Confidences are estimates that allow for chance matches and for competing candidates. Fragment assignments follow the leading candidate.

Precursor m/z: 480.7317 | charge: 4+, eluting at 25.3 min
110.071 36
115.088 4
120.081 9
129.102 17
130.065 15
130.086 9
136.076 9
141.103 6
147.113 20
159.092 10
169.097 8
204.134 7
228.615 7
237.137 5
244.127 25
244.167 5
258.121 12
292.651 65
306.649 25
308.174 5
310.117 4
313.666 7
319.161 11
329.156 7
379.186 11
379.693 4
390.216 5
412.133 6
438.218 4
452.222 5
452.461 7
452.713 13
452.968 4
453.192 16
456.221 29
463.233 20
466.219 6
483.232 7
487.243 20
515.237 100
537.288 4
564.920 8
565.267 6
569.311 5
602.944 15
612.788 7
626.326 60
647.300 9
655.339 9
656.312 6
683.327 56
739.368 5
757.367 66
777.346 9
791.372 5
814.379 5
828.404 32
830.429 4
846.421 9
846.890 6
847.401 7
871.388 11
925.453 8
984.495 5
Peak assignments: 110.071 = imm. H | 129.102 = y1-H2O | 130.086 = y1-NH3 | 136.076 = imm. Y | 147.113 = y1 | 159.092 = imm. W | 204.134 = y2 | 390.216 = y3 | 452.461 = y15(4+) | 452.713 = y15(4+) M+1 | 602.944 = y15(3+) | 612.788 = y10(2+) | 777.346 = y6 | 791.372 = y13(2+) | 846.890 = y14-NH3(2+)
Sequence: LPQGYHPNHVEEEWGK (fairly high)
Modified residues: none; Calculated mass: 1918.8962 Da; Error: +0.8 ppm; Explained intensity: 19%; Cleavages seen: 7 of 15
Probably mixed in: RDGWPAMGIHGDK, charge 3, m/z 480.57; its peaks: 319.161 = y3 | 329.156 = b3 | 456.221 = y4 | 515.237 = b4 | 626.326 = y6 | 683.327 = b6 | 757.367 = y7 | 828.404 = y8 | 871.388 = b8 | 925.453 = y9

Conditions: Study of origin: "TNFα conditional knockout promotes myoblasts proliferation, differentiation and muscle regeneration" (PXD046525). Sample: Mus musculus. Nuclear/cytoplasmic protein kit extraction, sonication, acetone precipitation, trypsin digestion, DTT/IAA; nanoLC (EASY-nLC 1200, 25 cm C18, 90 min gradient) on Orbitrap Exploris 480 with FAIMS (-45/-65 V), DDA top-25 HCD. The sample: material: primary myoblasts; genotype: floxed control (Tnf flox); time: 2 days differentiation; extract: nuclear protein fraction. Proteins were subjected to digestion with trypsin. For these measurements the instrument was Orbitrap Exploris 480 and fragmentation was done by HCD.